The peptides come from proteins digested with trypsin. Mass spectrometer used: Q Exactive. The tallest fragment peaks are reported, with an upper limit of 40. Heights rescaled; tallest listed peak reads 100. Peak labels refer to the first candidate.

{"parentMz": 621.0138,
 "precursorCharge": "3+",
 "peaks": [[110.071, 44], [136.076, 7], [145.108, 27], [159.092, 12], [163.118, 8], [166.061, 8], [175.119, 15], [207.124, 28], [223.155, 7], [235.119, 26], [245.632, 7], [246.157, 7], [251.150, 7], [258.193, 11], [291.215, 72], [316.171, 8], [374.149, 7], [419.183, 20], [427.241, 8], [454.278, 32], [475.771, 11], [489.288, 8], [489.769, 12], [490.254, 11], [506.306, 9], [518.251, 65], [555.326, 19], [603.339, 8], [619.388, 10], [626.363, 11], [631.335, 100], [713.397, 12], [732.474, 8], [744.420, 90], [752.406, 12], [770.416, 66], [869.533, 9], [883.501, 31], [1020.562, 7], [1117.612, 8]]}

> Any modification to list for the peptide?
Yes; an iTRAQ 4-plex tag on the N-terminus, carbamidomethylation on C2 and an iTRAQ 4-plex tag on K14.

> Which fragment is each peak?
291.215 y1; 454.278 y2; 555.326 y3; 626.363 y4; 713.397 y5; 770.416 y6; 883.501 y7; 1020.562 y8; 1117.612 y9; 419.183 b2; 518.251 b3; 631.335 b4; 744.420 b5; 489.769 b7^2+; 752.406 y6-18; 490.254 a3; 603.339 a4; 207.124 int(PH-28); 223.155 int(HI-28); 235.119 int(PH); 251.150 int(HI); 110.071 imm H; 136.076 imm Y; 145.108 cleaved tag

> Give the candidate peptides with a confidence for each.
[iTRAQ4plex]-NC[Carbamidomethyl]VILPHIGSATYK[iTRAQ4plex] (99%)

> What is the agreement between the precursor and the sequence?
That is an error of +1.3 ppm, since the calculated m/z is 621.0130.

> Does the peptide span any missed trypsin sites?
None.

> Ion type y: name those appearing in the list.
y1, y2, y3, y4, y5, y6, y7, y8 and y9.